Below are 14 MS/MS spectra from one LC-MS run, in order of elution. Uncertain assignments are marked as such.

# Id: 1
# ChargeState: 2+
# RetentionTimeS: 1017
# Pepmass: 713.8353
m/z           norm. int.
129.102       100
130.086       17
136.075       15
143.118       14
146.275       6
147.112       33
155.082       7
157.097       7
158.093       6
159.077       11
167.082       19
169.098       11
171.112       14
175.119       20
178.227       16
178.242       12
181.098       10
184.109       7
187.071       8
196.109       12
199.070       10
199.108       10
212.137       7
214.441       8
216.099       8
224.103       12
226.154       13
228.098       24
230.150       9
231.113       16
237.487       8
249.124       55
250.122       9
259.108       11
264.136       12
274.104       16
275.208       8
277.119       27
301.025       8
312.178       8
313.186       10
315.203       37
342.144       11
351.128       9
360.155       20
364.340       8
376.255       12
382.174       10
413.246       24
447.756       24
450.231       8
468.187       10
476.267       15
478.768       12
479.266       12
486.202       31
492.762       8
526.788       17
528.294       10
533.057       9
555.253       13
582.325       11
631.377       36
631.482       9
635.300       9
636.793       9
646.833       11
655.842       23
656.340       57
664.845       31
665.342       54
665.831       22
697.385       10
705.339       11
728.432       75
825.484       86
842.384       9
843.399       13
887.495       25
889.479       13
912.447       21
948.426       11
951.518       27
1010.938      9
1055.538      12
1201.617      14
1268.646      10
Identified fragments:
- y1 +K, 147.112
- y2 +K, 275.208
- y3 +T, 376.255
- y6 +PSA, 631.377
- y7 +P, 728.432
- y8 +P, 825.484
- y8++, 413.246
- b2 +EF, 277.119
- y1-H2O, 129.102
- y1-NH3, 130.086
- y9-H3PO4++, 447.756
- y10-H3PO4, 951.518
- y10-H3PO4++, 476.267
- y11-H3PO4++, 526.788
- b2-H2O, 259.108
- b3-H2O, 360.155
- a2, 249.124
- prec-H3PO4++, 664.845
- internal-PPSATK, 582.325
Rank 1: EFTGS[Phospho]PPPSATKK [0.99]
Modifications: phosphorylation on S5; Calculated monoisotopic mass: 1425.6541 Da; Taxon: Mus musculus

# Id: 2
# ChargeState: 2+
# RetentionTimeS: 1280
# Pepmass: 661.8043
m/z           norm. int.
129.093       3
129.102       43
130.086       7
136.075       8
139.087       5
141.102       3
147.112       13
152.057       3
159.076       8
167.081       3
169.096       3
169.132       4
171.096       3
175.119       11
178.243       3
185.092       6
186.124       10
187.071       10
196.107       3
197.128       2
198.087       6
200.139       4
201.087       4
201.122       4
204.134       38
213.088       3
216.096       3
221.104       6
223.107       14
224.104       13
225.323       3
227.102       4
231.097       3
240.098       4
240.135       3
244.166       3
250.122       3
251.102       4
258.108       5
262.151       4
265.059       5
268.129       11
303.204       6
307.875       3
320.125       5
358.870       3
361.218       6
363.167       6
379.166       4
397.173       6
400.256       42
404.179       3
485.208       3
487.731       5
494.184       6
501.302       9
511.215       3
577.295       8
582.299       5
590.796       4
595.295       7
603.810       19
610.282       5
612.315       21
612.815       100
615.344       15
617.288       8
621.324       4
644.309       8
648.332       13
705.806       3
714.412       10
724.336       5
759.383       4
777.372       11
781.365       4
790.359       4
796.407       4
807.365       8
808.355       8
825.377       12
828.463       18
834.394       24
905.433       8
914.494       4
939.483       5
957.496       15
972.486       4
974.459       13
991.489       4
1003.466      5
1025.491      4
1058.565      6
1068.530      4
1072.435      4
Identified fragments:
- y1 +K, 147.112
- y2 +G, 204.134
- y3 +V, 303.204
- y4 +P, 400.256
- y5 +T, 501.302
- y6 +N, 615.344
- y7 +V, 714.412
- y8 +N, 828.463
- y9 +E, 957.496
- b2 +S[Phospho]P, 265.059
- y1-H2O, 129.102
- y1-NH3, 130.086
- y2-H2O, 186.124
- y9-H2O, 939.483
- b2-H3PO4, 167.081
- b3-H3PO4, 268.129
- b4-H3PO4, 397.173
- b5-H3PO4, 511.215
- b6-H3PO4, 610.282
- b7-H3PO4, 724.336
- b8-H3PO4, 825.377
- prec-H3PO4++, 612.815
- internal-PV-CO, 169.132
- internal-PV, 197.128
- internal-NT-H2O, 198.087
- internal-TE-H2O, 213.088
- internal-NT, 216.096
- internal-TE, 231.097
Rank 1: S[Phospho]PTENVNTPVGK [0.90]; or SPT[Phospho]ENVNTPVGK [0.05]
The doubt is over which residue is modified.
Modifications: phosphorylation on S1; Calculated monoisotopic mass: 1321.5915 Da; Taxon: Mus musculus

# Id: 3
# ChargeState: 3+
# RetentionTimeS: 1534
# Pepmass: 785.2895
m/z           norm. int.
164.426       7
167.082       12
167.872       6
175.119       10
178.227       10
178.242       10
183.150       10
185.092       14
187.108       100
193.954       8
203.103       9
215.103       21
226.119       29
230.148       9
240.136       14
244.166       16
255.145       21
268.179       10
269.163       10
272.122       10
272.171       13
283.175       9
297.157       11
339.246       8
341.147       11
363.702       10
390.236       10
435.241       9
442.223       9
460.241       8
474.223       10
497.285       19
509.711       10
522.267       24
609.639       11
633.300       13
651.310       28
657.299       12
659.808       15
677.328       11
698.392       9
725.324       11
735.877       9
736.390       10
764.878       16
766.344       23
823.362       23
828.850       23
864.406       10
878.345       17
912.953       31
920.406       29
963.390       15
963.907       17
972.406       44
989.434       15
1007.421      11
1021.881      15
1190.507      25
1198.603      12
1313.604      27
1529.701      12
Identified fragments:
- y1 +R, 175.119
- y2 +P, 272.171
- y3 +Y, 435.241
- y4 +S, 522.267
- y5 +E, 651.310
- y6 +D, 766.344
- y7 +G, 823.362
- y8 +P, 920.406
- b2 +DV, 215.103
- b3 +G, 272.122
- y2-NH3, 255.145
- y5-H2O, 633.300
- y9-H3PO4, 989.434
- a2, 187.108
Rank 1: DVGTEPRS[Phospho]DDDS[Phospho]PGDESYPR [0.60]; or DVGT[Phospho]EPRSDDDS[Phospho]PGDESYPR [0.35]
The doubt is over which residue is modified.
Taxon: Mus musculus

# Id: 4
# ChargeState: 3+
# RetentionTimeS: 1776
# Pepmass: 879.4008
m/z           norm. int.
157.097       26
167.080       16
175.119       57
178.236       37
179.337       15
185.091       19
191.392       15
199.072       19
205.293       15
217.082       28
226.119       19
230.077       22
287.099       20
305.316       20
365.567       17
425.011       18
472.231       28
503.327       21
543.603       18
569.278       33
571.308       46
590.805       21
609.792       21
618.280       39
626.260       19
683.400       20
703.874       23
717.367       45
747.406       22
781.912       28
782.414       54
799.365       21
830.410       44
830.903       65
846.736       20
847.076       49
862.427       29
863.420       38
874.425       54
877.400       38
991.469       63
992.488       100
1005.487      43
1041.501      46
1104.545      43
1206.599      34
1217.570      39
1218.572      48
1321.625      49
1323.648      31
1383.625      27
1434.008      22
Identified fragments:
- y1 +R, 175.119
- y7, 874.425
- b6, 717.367
- b7 +C[Carbamidomethyl], 877.400
- b8 +K, 1005.487
- b10 +PD, 1217.570
- y8-H3PO4++, 472.231
- y10-H3PO4++, 569.278
- y12-H3PO4, 1321.625
- prec-H3PO4+++, 846.736
- prec-H3PO4+++ 13C, 847.076
- b10 13C, 1218.572
Rank 1: RNEAFVC[Carbamidomethyl]KPDPSPPS[Phospho]PSEEEKR [0.85]
Modifications: carbamidomethylation on C7 and phosphorylation on S15; Calculated monoisotopic mass: 2635.1738 Da; Taxon: Mus musculus

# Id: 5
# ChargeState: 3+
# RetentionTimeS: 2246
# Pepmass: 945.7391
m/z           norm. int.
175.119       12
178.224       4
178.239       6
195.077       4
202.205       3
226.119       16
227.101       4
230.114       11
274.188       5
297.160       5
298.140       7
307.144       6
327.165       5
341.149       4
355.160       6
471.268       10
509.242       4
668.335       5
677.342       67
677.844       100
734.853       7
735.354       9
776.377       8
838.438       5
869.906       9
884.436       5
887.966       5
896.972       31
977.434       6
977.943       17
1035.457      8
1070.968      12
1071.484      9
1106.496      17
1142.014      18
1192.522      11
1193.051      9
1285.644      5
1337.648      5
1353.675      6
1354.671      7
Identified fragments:
- y1 +R, 175.119
- y5, 471.268
- y12, 1353.675
- y12++, 677.342
- y13++ +D, 734.853
- b3 +GPA, 226.119
- b4 +E, 355.160
- y12-H2O++, 668.335
- y14-H3PO4++, 776.377
- y18-H3PO4++, 977.434
- a4, 327.165
- internal-PAE, 298.140
- y12++ 13C, 677.844
- y13++ 13C, 735.354
- y12 13C, 1354.671
Rank 1: GPAETAAADSEADT[Phospho]DPEEERIEAGPAR [0.75]; or GPAETAAADS[Phospho]EADTDPEEERIEAGPAR [0.15]
The doubt is over which residue is modified.
Taxon: Mus musculus

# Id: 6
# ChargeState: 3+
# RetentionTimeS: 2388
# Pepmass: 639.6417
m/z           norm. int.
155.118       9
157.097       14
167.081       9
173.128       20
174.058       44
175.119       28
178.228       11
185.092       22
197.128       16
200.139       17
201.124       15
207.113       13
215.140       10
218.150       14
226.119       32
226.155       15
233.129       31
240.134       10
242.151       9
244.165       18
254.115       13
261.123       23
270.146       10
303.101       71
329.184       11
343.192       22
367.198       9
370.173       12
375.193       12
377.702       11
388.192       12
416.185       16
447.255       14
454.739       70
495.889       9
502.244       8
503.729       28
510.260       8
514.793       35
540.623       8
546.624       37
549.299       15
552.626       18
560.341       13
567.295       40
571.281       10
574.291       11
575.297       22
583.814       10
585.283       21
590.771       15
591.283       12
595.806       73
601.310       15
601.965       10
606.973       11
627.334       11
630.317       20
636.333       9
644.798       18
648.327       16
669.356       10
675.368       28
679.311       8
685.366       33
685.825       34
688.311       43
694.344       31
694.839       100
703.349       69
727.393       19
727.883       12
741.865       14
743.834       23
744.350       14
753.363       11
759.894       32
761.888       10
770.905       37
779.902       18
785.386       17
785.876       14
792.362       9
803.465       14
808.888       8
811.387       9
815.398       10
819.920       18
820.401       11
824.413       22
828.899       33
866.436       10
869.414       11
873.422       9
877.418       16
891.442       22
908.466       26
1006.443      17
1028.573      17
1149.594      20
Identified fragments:
- y2 +AK, 218.150
- y4 +TQ, 447.255
- y5 +L, 560.341
- y6 +D, 675.368
- y7 +K, 803.465
- y9 +PQ, 1028.573
- y9++, 514.793
- y13++, 741.865
- y14++ +S, 785.386
- y15++ +S, 828.899
- y16++ +P, 877.418
- y16+++, 585.283
- b2 +YP, 261.123
- y2-H2O, 200.139
- y2-NH3, 201.124
- y3-NH3, 329.184
- y10-H3PO4++, 549.299
- y12-H3PO4++, 636.333
- y15-H3PO4++, 779.902
- a2, 233.129
- prec-H3PO4+++, 606.973
Rank 1: YPSSISSS[Phospho]PQKDLTQAK [0.85]; or YPSSIS[Phospho]SSPQKDLTQAK [0.10]
The doubt is over which residue is modified.
Modifications: phosphorylation on S8; Calculated monoisotopic mass: 1915.8928 Da

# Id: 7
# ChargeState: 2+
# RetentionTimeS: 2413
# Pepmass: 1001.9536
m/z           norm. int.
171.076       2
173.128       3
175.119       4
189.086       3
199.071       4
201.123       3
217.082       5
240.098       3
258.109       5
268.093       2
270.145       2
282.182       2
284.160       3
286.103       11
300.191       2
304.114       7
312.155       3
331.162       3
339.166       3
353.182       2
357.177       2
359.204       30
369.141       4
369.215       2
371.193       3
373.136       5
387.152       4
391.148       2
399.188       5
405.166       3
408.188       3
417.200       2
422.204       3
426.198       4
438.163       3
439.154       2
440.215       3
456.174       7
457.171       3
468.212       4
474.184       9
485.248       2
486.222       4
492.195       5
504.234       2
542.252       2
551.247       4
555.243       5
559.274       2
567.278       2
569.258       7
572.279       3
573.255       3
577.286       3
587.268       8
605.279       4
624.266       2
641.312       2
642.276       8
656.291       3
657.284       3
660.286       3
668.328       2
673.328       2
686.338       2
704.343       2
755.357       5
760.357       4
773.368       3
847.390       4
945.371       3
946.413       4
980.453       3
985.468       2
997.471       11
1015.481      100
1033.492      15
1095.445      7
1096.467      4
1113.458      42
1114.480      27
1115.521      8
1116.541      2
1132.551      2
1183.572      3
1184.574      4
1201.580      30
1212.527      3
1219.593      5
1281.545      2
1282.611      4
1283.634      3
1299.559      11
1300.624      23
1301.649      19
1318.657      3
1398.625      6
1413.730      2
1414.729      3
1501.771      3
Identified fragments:
- y1 +R, 175.119
- y3 +PS, 359.204
- y9, 945.371
- y11 +PA, 1113.458
- y12 +V, 1212.527
- y13 +S, 1299.559
- y14 +V, 1398.625
- b2 +TS, 189.086
- b4 +SE, 405.166
- b5 +S, 492.195
- b6 +I, 605.279
- b7 +V, 704.343
- y5-H3PO4, 485.248
- y6-H3PO4, 572.279
- y7-H3PO4, 673.328
- y8-H3PO4, 760.357
- y9-H3PO4, 847.390
- y11-H3PO4, 1015.481
- y11-H2O, 1095.445
- y13-H3PO4, 1201.580
- y13-H2O, 1281.545
- y15-H3PO4, 1413.730
- b2-H2O, 171.076
- b3-H2O, 258.109
- b4-H2O, 387.152
- b5-H2O, 474.184
- b6-H2O, 587.268
- b7-H2O, 686.338
- b8-H2O, 773.368
- a6, 577.286
- internal-SI-CO, 173.128
- internal-SE-H2O, 199.071
- internal-SI, 201.123
- internal-SE, 217.082
- internal-SIV-H2O, 282.182
- internal-SVP, 284.160
- internal-SSE-H2O, 286.103
- internal-SIV, 300.191
- internal-SSE, 304.114
- internal-SSES, 391.148
- internal-SESI, 417.200
- y15-H3PO4 13C, 1414.729
Rank 1: TSSESIVSVPASSTSGS[Phospho]PSR [0.90]; or TSSESIVSVPASSTS[Phospho]GSPSR [0.05]
The doubt is over which residue is modified.
Modifications: phosphorylation on S17; Calculated monoisotopic mass: 2001.8892 Da; Taxon: Mus musculus

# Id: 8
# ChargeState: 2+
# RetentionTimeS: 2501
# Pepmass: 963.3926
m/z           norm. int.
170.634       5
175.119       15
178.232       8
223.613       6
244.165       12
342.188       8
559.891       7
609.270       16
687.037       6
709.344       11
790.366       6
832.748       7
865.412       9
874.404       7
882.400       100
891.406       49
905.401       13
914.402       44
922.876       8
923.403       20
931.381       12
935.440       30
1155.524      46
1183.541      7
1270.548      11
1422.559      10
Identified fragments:
- y1 +R, 175.119
- y5, 709.344
- y7 +PE, 935.440
- y9 +GY, 1155.524
- y10 +D, 1270.548
- b3 +GQR, 342.188
- prec-H3PO4++, 914.402
- prec-CH4SO++, 931.381
Rank 1: GQRS[Phospho]M[Oxidation]DGYPEQFC[Carbamidomethyl]VR [0.90]
Modifications: phosphorylation on S4, oxidation on M5 and carbamidomethylation on C13; Calculated monoisotopic mass: 1924.7597 Da; Taxon: Mus musculus

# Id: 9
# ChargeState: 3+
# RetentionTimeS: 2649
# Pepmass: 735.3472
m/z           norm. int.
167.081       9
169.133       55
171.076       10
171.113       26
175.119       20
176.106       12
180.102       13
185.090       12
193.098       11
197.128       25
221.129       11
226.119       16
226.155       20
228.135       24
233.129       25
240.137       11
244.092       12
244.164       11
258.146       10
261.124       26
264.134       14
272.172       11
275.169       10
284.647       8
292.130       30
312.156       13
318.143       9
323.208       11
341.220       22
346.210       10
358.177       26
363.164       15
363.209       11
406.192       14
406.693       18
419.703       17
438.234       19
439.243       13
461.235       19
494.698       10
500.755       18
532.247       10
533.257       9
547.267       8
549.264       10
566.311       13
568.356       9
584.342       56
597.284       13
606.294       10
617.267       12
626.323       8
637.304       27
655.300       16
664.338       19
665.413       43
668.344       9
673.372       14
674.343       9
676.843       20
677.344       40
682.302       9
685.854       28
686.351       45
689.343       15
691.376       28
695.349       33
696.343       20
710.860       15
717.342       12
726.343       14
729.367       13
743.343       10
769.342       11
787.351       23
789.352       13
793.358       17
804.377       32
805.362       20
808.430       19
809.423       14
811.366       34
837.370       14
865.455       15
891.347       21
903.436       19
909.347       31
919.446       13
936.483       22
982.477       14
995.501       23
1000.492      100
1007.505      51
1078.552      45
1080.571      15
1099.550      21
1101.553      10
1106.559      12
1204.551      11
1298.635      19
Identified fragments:
- y3 +QAK, 346.210
- y4 +D, 461.235
- y6 +VE, 689.343
- y7 +D, 804.377
- y8 +V, 903.436
- y9 +P, 1000.492
- y9++, 500.755
- y10 +V, 1099.550
- b5++, 264.134
- b8 +S[Phospho]SQ, 909.347
- b11 +PVV, 1204.551
- y7-NH3, 787.351
- y9-H2O, 982.477
- b8-H3PO4, 811.366
- b8-H2O, 891.347
- b8-H3PO4++, 406.192
- b9-H2O++, 494.698
- b10-H3PO4, 1007.505
- b11-H3PO4, 1106.559
- internal-PVD, 312.156
Rank 1: GREPSS[Phospho]SQPVVPVDVEDQAK [0.40]; or GREPS[Phospho]SSQPVVPVDVEDQAK [0.30]; or GREPSSS[Phospho]QPVVPVDVEDQAK [0.15]
The doubt is over which residue is modified.
Taxon: Mus musculus
Likely co-fragmented peptide: VAGYAAQLEQYQK (2+), giving b2 171.113, b3 228.135, y2 275.169, y3 438.234, y7 936.483, y9 1078.552, y11 1298.635

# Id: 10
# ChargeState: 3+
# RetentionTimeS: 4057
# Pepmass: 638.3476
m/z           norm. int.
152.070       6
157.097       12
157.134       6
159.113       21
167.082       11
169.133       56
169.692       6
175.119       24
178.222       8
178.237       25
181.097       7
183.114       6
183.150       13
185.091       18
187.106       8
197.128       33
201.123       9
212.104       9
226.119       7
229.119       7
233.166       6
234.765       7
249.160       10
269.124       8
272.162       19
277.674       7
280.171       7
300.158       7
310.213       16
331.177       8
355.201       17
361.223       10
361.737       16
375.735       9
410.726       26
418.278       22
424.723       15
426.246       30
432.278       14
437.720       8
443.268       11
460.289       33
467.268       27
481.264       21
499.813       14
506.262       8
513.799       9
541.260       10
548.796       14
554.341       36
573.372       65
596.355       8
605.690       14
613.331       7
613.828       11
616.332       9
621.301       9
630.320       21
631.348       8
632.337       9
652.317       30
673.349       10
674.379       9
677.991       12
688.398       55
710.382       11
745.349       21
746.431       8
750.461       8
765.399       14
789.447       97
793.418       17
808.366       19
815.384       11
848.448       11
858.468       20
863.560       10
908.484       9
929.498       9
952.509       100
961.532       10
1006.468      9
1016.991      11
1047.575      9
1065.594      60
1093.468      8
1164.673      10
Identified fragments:
- y1 +R, 175.119
- y3 +VS, 361.223
- y4 +V, 460.289
- y5 +L, 573.372
- y6 +D, 688.398
- y7 +T, 789.447
- y8 +Y, 952.509
- y9 +L, 1065.594
- y10 +V, 1164.673
- b5, 652.317
- b7 +PV, 848.448
- b7++, 424.723
- b8 +L, 961.532
- b8++, 481.264
- y4-NH3, 443.268
- y9-H2O, 1047.575
- b4-H3PO4, 426.246
- b5-H3PO4, 554.341
- b5-H3PO4++, 277.674
- b7-H3PO4, 750.461
- b7-H3PO4++, 375.735
- b8-H3PO4++, 432.278
- prec-H3PO4+++, 605.690
- prec-H2O+++, 632.337
- internal-VS-CO, 159.113
- internal-PV-CO, 169.133
- internal-SL-H2O, 183.114
- internal-VS, 187.106
- internal-PV, 197.128
- internal-SL, 201.123
- internal-DL, 229.119
- internal-PVL, 310.213
Rank 1: S[Phospho]RSLKPVLYTDLVVSR [0.60]; or SRS[Phospho]LKPVLYTDLVVSR [0.35]
The doubt is over which residue is modified.
Taxon: Mus musculus

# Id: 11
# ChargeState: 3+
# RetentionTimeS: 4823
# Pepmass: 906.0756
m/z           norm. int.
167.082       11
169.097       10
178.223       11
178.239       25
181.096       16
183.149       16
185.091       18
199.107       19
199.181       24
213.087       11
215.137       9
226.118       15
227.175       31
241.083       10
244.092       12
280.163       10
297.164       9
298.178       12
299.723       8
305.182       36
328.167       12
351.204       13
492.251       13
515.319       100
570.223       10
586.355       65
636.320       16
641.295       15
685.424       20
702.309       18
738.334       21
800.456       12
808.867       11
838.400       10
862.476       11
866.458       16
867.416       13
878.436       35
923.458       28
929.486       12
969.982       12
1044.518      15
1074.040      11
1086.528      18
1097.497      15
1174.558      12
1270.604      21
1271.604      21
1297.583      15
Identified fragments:
- y3 +SAK, 305.182
- y5 +PL, 515.319
- y6 +A, 586.355
- y7 +V, 685.424
- y8 +D, 800.456
- y9 +E, 929.486
- y10 +D, 1044.518
- b2 +LI, 227.175
- a2, 199.181
- internal-PLS-H2O, 280.163
- internal-PLS, 298.178
Rank 1: LILTDNGSAPTFC[Carbamidomethyl]S[Phospho]DDEDVAPLSAK [0.40]; or LILTDNGS[Phospho]APTFC[Carbamidomethyl]SDDEDVAPLSAK [0.25]; or LILTDNGSAPT[Phospho]FC[Carbamidomethyl]SDDEDVAPLSAK [0.15]; or LILT[Phospho]DNGSAPTFC[Carbamidomethyl]SDDEDVAPLSAK [0.10]
The doubt is over which residue is modified.
Taxon: Mus musculus

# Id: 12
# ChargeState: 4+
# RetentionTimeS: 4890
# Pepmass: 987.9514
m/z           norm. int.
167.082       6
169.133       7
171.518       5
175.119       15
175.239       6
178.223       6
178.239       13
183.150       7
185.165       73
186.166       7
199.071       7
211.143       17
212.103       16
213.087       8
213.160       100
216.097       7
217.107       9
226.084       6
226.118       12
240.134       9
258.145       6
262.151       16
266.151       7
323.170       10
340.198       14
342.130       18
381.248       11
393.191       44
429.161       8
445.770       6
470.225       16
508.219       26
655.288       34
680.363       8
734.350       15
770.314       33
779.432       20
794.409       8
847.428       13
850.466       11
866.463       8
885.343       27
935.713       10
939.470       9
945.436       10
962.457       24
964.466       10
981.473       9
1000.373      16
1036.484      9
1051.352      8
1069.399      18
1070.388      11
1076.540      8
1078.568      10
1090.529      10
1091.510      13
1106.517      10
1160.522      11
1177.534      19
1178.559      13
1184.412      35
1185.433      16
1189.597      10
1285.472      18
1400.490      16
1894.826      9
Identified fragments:
- y1 +R, 175.119
- y2 +S, 262.151
- y3 +M, 393.191
- y4 +D, 508.219
- y5 +F, 655.288
- y6 +D, 770.314
- y7 +D, 885.343
- y8 +D, 1000.373
- b2 +LV, 213.160
- y9-H3PO4, 1069.399
- y10-H3PO4, 1184.412
- y11-H3PO4, 1285.472
- y12-H3PO4, 1400.490
- a2, 185.165
- internal-PL-CO, 183.150
- internal-PL, 211.143
- internal-PN, 212.103
- internal-PD, 213.087
- internal-QS, 216.097
- internal-EK-H2O, 240.134
- internal-EK, 258.145
- internal-PNK, 340.198
- internal-PDE, 342.130
- internal-PLVA, 381.248
- internal-SPDE, 429.161
- internal-PDEK, 470.225
- internal-PDEKPL, 680.363
- a2 13C, 186.166
Rank 1: LVVPNKGYSSLDQSPDEKPLVALDTDS[Phospho]DDDFDMSR [0.90]
Modifications: phosphorylation on S27; Calculated monoisotopic mass: 3947.7660 Da; Taxon: Mus musculus

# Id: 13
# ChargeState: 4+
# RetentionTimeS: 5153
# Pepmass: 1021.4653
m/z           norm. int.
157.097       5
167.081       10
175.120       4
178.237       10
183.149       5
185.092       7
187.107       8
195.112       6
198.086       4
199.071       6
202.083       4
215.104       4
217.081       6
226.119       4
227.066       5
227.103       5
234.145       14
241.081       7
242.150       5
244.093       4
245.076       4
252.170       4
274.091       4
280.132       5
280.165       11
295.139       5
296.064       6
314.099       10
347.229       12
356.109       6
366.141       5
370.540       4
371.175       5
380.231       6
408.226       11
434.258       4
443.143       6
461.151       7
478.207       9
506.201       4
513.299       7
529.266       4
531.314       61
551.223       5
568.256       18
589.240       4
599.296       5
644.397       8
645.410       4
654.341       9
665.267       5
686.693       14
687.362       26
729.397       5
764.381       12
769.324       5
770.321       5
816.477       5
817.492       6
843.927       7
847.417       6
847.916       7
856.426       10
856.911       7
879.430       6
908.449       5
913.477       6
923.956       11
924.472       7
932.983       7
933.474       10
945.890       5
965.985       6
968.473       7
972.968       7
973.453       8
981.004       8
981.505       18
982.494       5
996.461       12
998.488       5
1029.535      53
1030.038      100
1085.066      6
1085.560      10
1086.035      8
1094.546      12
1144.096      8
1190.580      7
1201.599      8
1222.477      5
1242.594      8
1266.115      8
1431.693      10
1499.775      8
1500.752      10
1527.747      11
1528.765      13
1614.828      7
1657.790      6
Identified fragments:
- y2 +SK, 234.145
- y3 +L, 347.229
- y4 +S, 434.258
- y5 +P, 531.314
- y6 +L, 644.397
- y8 +AT, 816.477
- y17++, 981.004
- y17+++, 654.341
- y18++ +P, 1029.535
- y18+++, 686.693
- b3 +AGS[Phospho], 296.064
- b5 +PL, 506.201
- b11, 1222.477
- y5-H2O, 513.299
- b3-H3PO4, 198.086
- b4-H3PO4, 295.139
- b5-H3PO4, 408.226
- b6-H3PO4, 568.256
- b8-H3PO4, 769.324
- b10-H3PO4, 996.461
- a5, 478.207
- internal-PLC[Carbamidomethyl], 371.175
- internal-DSEE, 461.151
- y17++ 13C, 981.505
- y18++ 13C, 1030.038
Rank 1: AGS[Phospho]PLC[Carbamidomethyl]NSNLQDSEEDVEPPSYHLFREDATLPSLSK [0.90]
Modifications: phosphorylation on S3 and carbamidomethylation on C6; Calculated monoisotopic mass: 4081.8252 Da; Taxon: Mus musculus

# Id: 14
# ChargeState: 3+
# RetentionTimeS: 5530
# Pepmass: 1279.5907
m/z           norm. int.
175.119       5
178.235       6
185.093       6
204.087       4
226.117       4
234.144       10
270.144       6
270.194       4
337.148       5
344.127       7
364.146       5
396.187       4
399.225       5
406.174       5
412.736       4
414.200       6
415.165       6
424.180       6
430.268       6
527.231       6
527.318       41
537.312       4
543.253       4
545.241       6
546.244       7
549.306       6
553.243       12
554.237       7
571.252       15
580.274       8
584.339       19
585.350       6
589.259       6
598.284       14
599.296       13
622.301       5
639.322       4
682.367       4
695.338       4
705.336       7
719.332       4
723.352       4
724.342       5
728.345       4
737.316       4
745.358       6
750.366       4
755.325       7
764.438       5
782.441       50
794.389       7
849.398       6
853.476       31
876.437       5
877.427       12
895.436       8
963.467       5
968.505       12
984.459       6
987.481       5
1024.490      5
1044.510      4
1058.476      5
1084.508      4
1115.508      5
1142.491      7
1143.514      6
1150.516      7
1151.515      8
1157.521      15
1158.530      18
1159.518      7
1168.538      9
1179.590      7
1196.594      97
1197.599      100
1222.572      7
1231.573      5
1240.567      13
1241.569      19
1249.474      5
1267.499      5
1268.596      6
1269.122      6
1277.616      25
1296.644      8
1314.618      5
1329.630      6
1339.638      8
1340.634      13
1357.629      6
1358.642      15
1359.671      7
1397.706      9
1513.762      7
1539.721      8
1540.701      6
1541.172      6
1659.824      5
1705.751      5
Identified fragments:
- y2 +SK, 234.144
- y4 +PV, 430.268
- y5 +P, 527.318
- y6 +G, 584.339
- y8 +PT, 782.441
- y9 +A, 853.476
- y10 +D, 968.505
- y12 +PM, 1196.594
- y25-NH3++, 1268.596
- b6-H2O, 589.259
- b11-H3PO4, 1058.476
- b12-NH3, 1267.499
- internal-APT, 270.144
- internal-PMD, 344.127
- internal-PSTQ, 414.200
- internal-PMDA, 415.165
- internal-PSWTA, 543.253
- internal-PTGPPV, 549.306
- internal-PPGPSW, 622.301
- y12 13C, 1197.599
Rank 1: TSPSSFPS[Phospho]PSTQPPGPSWTATFDTVPMDAPTGPPVSK [0.25]; or TS[Phospho]PSSFPSPSTQPPGPSWTATFDTVPMDAPTGPPVSK [0.15]; or TSPSS[Phospho]FPSPSTQPPGPSWTATFDTVPMDAPTGPPVSK [0.10]; or TSPSSFPSPSTQPPGPSWTATFDT[Phospho]VPMDAPTGPPVSK [0.05]
The doubt is over which residue is modified.

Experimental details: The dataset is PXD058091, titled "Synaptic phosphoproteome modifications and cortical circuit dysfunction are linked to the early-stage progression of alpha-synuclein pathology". Sample species: Mus musculus. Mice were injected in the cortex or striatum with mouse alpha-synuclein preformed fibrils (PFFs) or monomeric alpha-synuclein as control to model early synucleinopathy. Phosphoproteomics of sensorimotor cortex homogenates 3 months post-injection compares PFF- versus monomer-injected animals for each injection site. The sample: strain: C57; material: sensorimotor cortex homogenate; treatment: alpha-synuclein preformed fibrils; time: 3 months post-injection; extract: phosphopeptide enrichment (PolyMAC). Protein cleavage by trypsin. The peptide ions were fragmented by HCD; the mass spectrometer was Orbitrap Fusion Lumos.